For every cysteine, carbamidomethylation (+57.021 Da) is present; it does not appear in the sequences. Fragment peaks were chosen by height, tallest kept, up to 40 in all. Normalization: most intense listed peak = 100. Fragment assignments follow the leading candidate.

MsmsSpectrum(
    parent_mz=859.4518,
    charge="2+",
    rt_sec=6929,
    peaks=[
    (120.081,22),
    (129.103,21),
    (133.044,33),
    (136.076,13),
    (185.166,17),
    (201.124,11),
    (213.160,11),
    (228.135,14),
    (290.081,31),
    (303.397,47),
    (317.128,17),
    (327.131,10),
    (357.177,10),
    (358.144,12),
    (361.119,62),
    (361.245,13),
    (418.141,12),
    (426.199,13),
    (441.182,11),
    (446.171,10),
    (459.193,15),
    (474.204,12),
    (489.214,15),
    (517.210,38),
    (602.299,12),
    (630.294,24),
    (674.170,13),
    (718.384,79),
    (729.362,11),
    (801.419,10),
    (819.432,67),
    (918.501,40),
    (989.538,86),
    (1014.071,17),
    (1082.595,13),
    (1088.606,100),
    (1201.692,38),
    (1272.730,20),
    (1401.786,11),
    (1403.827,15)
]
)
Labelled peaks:
361.245 y3
718.384 y6
819.432 y7
918.501 y8
989.538 y9
1088.606 y10
1201.692 y11
1272.730 y12
317.128 b3
446.171 b4
517.210 b5
630.294 b6
729.362 b7
801.419 y7-H2O
129.103 a2
489.214 a5
602.299 a6
185.166 int IV-CO
201.124 int VT
213.160 int IV
290.081 int CE
358.144 int PME
361.119 int CEA
459.193 int TPME
474.204 int CEAI
133.044 imm. C(cam)
Suggested sequence: GVCEAIVAVTPMETIK
Posterior probability: 0.99
PTMs: only the fixed ones
Calculated mass: 1716.8790 Da
Precursor mass error: +5.8 ppm
Matched intensity: 78%
Measured neutral mass: 1716.889 Da
Termini: one end was not made by the enzyme

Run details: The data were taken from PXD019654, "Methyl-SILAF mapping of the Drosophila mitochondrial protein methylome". The sample was sourced from Drosophila melanogaster. The digest was prepared with trypsin. Precursor fragmentation: HCD.